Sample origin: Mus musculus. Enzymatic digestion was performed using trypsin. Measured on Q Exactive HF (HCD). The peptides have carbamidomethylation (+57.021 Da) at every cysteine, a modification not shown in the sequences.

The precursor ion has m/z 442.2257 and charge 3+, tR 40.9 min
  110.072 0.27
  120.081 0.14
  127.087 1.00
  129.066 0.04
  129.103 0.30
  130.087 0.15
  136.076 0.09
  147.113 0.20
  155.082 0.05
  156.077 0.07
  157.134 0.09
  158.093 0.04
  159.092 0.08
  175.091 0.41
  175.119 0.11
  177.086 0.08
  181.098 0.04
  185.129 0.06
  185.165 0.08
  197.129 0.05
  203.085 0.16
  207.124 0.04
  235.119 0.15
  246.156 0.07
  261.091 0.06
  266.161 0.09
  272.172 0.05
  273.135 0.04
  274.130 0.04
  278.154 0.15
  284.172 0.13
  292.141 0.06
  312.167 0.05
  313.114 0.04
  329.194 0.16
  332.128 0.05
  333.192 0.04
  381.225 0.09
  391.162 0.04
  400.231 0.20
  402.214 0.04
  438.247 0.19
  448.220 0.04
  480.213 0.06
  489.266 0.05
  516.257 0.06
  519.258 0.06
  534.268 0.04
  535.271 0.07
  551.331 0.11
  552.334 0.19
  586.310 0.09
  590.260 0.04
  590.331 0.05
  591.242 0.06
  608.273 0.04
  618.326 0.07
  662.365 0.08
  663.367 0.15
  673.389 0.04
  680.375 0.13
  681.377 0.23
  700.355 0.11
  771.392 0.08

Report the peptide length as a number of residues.
12 residues in total.

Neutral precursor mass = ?
That works out to 1323.655 Da: (m/z − 1.00728) × 3.

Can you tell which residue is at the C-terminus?
It is lysine (K).

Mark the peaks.
| m/z | ion |
|---|---|
| 147.113 | y1 +K |
| 278.154 | y2 +M |
| 480.213 | y4 +SD |
| 608.273 | y5 +Q |
| 333.192 | b3 +KFG |
| 448.220 | b4 +D |
| 519.258 | b5 +A |
| 618.326 | b6 +V |
| 129.103 | y1-H2O |
| 130.087 | y1-NH3 |
| 590.260 | y5-H2O |
| 591.242 | y5-NH3 |
| 158.093 | b3-H2O(2+) |
| 590.331 | a6 |
| 120.081 | F immonium |

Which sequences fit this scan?
KFGDAVVQSDMK [0.99]